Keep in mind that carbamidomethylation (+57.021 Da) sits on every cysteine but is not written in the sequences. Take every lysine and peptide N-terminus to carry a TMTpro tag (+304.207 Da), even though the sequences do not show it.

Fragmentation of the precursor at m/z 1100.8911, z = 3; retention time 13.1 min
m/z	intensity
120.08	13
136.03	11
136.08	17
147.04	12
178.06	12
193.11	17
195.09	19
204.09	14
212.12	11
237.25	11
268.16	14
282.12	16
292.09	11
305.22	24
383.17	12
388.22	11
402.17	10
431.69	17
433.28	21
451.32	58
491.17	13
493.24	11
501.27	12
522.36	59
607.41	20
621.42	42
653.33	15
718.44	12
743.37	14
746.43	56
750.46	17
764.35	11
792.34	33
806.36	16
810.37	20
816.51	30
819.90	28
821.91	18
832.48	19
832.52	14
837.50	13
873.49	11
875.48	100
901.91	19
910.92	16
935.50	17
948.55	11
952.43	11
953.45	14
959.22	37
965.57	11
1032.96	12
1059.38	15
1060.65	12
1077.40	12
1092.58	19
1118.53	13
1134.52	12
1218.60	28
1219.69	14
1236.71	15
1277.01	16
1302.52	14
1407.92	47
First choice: QLAEEPMDTDQGNSMLSAIQSEVAK
Estimated confidence: fairly confident, 90%
Could also be: -
Modified residues: only the fixed ones; Explained intensity: 38%; Cleavages seen: 11 of 24; Organism: Homo sapiens; Observed mass: 3299.651 Da; Order not fixed by the main ion series: L2-E4, P6-D8, T9-L16, S17-I19
Interpreted peaks:
y1 451.32
y2 522.36
y3 621.42
y4 750.46
y5 837.50
y6 965.57
y9 1236.71
b1 433.28
b4 746.43
b5 875.48
b8 1218.60
y9-NH3 1219.69
a4 718.44
int. TDQG 402.17
cleaved tag 305.22

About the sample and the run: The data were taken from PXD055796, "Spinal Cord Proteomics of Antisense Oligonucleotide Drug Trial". The specimen is from Homo sapiens. Sample conditions: run type: fraction series; material: spinal cord tissue; extract: high-pH reversed-phase peptide fraction; fraction: 62. Proteolysis: trypsin. MS instrument: Orbitrap Astral | fragmentation: HCD.